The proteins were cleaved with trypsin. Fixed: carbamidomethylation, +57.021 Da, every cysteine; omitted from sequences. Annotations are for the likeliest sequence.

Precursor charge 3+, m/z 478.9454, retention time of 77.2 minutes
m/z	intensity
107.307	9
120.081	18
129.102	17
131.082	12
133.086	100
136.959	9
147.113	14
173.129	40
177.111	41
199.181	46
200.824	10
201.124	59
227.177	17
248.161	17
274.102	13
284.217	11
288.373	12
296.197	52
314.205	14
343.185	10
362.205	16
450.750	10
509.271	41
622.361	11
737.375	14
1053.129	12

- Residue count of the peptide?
  Number of residues: 13.

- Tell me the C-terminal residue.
  Residue: lysine (K).

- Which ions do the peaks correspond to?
  - y(1), 147.11
- y(2), 248.16
- y(3), 362.21
- y(4), 509.27
- y(5), 622.36
- y(6), 737.38
- b(2), 227.18
- b(3), 314.21
- y(1)-18, 129.10
- b(3)-18, 296.20
- a(2), 199.18
- int. IS-28, 173.13
- int. IS, 201.12
- int. SAD, 274.10
- immonium F, 120.08

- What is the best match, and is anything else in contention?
  LISILSADLFNTK, 99%